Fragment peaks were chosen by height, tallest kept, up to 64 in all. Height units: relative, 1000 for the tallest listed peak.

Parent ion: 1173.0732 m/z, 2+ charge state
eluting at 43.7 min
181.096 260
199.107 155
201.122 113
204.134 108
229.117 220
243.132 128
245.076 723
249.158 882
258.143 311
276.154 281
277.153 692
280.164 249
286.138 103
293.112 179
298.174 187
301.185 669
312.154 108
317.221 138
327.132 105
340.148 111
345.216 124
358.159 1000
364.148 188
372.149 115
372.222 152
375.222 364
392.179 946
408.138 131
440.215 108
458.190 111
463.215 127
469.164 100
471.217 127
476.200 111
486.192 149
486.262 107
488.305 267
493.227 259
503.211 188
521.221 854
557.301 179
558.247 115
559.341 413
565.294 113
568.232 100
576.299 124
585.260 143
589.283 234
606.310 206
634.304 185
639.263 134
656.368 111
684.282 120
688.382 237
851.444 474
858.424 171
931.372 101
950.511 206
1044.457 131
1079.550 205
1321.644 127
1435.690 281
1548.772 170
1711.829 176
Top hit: YLDEIYLNNQEVYEALVEK
Conf.: 0.99
Mods: none
Calculated mass: 2344.1475 Da
Explained intensity: 69%
Bond coverage: 15 of 18
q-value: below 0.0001
Source protein: Uncharacterized protein (Fjoh_2354, A5FHD5)
Location: 9-27
Species: Flavobacterium johnsoniae
Fragment matches:
201.122 int. LD-CO
229.117 int. LD
243.132 int. EI
245.076 int. DE
249.158 a2
258.143 y2-H2O
276.154 y2
277.153 b2
293.112 int. YE
340.148 int. LDE-H2O
358.159 int. LDE
364.148 int. YEA
372.149 int. NQE
375.222 y3
392.179 b3
463.215 int. VYEA
471.217 int. NQEV
486.192 int. NNQE
488.305 y4
493.227 a4
503.211 b4-H2O
521.221 b4
559.341 y5
606.310 a5
634.304 b5
688.382 y6
851.444 y7
950.511 y8
1079.550 y9
1321.644 y11
1435.690 y12
1548.772 y13
1711.829 y14

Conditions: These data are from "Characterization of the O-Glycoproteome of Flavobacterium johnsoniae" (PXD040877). Organism(s): Flavobacterium johnsoniae UW101. Recorded for this sample: strain: UW101; material: soluble fraction; extract: SDS-PAGE gel bands, trypsin digest. Protein cleavage by trypsin. Mass spectrometer: Orbitrap Fusion Lumos.